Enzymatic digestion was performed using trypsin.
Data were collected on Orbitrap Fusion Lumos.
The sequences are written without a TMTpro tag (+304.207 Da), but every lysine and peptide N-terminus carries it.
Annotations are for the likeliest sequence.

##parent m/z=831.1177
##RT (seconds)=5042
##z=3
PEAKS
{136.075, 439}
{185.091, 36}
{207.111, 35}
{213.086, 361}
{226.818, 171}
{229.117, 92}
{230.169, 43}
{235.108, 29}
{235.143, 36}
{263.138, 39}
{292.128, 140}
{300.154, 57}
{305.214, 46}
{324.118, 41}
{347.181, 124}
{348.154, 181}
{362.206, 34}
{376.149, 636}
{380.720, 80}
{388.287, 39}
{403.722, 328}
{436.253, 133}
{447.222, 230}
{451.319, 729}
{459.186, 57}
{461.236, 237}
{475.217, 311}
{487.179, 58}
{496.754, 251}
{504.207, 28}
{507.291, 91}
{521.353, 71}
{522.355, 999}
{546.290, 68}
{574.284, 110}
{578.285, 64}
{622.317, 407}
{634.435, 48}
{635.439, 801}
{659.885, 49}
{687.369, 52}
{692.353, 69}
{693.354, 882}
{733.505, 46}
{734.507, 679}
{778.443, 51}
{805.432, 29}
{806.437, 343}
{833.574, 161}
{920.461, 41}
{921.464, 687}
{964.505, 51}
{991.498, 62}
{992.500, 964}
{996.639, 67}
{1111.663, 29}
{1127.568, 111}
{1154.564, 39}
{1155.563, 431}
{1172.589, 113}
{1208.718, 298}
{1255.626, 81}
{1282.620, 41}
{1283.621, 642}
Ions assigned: 451.319 is y1, 522.355 is y2, 635.439 is y3, 734.507 is y4, 833.574 is y5, 996.639 is y6, 1111.663 is y7, 1208.718 is y8, 436.253 is b1, 507.291 is b2, 622.317 is b3, 693.354 is b4, 806.437 is b5, 921.464 is b6, 992.500 is b7, 1155.563 is b8, 1283.621 is b9, 659.885 is y9-H2O++, 778.443 is a5, 964.505 is a7, 1127.568 is a8, 1255.626 is a9, 185.091 is internal-PD-CO, 207.111 is internal-AY-CO, 213.086 is internal-PD, 229.117 is internal-ID, 235.108 is internal-AY, 235.143 is internal-YV-CO, 263.138 is internal-YV, 292.128 is internal-YQ, 300.154 is internal-DAI, 362.206 is internal-YVV, 376.149 is internal-PDY, 475.217 is internal-PDYV, 504.207 is internal-YQPD, 574.284 is internal-PDYVV, 687.369 is internal-PDYVVL, 136.075 is Imm-Y, 305.214 is cleaved tag
Candidate sequences: {"MADAIDAYQPDYVVLAK": 0.99}
Mods: only the fixed ones; Monoisotopic mass: 2490.3325 Da; Precursor error: -0.5 ppm; Explained intensity: 82%; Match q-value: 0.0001; Order not shown by the fragments: none